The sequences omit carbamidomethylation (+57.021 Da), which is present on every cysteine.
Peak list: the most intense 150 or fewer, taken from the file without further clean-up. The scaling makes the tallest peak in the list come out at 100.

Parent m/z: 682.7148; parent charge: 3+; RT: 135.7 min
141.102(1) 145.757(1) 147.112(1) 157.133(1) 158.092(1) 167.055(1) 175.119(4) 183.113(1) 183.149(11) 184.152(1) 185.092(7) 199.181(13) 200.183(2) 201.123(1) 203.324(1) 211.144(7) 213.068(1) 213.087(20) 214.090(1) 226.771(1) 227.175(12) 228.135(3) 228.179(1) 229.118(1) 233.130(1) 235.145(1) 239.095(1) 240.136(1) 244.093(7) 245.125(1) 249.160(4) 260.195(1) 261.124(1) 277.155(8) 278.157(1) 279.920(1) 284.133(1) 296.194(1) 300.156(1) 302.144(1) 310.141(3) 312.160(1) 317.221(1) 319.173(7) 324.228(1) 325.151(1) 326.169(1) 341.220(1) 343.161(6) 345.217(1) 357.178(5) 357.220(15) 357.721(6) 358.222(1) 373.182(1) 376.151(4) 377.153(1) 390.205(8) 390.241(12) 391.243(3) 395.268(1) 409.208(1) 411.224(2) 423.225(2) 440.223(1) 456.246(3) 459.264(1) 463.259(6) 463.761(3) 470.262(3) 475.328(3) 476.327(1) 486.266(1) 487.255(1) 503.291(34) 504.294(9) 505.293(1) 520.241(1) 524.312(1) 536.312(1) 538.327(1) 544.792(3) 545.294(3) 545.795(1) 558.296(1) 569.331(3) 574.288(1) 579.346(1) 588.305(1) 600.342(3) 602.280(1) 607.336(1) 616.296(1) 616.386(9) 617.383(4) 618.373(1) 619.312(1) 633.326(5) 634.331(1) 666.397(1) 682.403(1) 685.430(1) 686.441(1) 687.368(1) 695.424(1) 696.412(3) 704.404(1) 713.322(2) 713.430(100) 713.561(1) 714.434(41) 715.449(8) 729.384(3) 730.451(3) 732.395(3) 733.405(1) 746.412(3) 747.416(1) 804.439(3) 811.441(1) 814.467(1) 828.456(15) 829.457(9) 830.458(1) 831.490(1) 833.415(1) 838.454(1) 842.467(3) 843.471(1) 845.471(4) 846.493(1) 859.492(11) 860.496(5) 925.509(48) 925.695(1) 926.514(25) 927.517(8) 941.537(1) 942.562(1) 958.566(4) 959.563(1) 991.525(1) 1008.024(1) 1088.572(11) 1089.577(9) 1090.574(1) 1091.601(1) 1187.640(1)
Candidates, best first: {"ILYLLNEVYPDPILAGSR": "99%"}
Monoisotopic mass: 2045.1197 Da; Error: +1.4 ppm; Explained intensity: 84%; Source protein: 3-ketoacyl-acyl carrier protein reductase (fabG, Q6MQQ5); Species: Bdellovibrio bacteriovorus; Observed mass: 2045.123 Da; Residues whose order the peaks leave open: L4-N6, P12-I13, G16-S17
Interpreted peaks: 158.092 [y1-NH3+], 175.119 [y1+], 183.149 [internal-PI-CO], 184.152 [internal-PI-CO 13C], 185.092 [internal-PD-CO], 199.181 [a2+], 200.183 [a2+ 13C], 201.123 [internal-EV-CO], 211.144 [internal-PI], 213.087 [internal-PD], 214.090 [internal-PD 13C], 227.175 [b2+], 228.135 [internal-LN], 228.179 [b2+ 13C], 229.118 [internal-EV], 233.130 [internal-YP-CO], 244.093 [internal-NE], 245.125 [y2-NH3+], 249.160 [internal-LY-CO], 261.124 [internal-YP], 277.155 [internal-LY], 278.157 [internal-LY 13C], 302.144 [y3-NH3+], 310.141 [internal-PDP], 319.173 [y3+], 324.228 [internal-PIL], 325.151 [internal-NEV-H2O], 326.169 [internal-DPI], 341.220 [internal-LLN], 343.161 [internal-NEV], 357.178 [internal-LNE], 357.220 [y7++], 357.721 [y7++ 13C], 358.222 [y7++ 13C2], 373.182 [y4-NH3+], 376.151 [internal-YPD], 377.153 [internal-YPD 13C], 390.205 [y4+], 390.241 [b3+], 391.243 [b3+ 13C], 395.268 [internal-PILA], 423.225 [internal-PDPI], 456.246 [internal-LNEV], 463.259 [y9++], 463.761 [y9++ 13C], 470.262 [internal-LLNE], 486.266 [y5-NH3+], 503.291 [y5+], 504.294 [y5+ 13C], 505.293 [y5+ 13C2], 544.792 [y10++], 545.294 [y10++ 13C], 545.795 [y10++ 13C2], 695.424 [y7-H2O+], 696.412 [y7-NH3+], 713.430 [y7+], 714.434 [y7+ 13C], 730.451 [b6+], 828.456 [y8+], 829.457 [y8+ 13C], 830.458 [y8+ 13C2], 842.467 [b7-NH3+], 843.471 [b7-NH3+ 13C], 859.492 [b7+], 860.496 [b7+ 13C], 925.509 [y9+], 926.514 [y9+ 13C], 927.517 [y9+ 13C2], 941.537 [b8-NH3+], 958.566 [b8+], 959.563 [b8+ 13C], 1088.572 [y10+], 1089.577 [y10+ 13C], 1090.574 [y10+ 13C2], 1187.640 [y11+]

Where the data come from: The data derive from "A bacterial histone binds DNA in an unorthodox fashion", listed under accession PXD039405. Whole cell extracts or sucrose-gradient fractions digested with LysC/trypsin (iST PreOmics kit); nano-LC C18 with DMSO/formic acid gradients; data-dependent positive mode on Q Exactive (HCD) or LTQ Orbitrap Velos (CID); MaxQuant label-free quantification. The sample: organism: Bdellovibrio bacteriovorus; material: cells; extract: whole cell extract; method: Q Exactive, HCD, 120 min gradient. The protease used was trypsin. Fragmentation mode: HCD.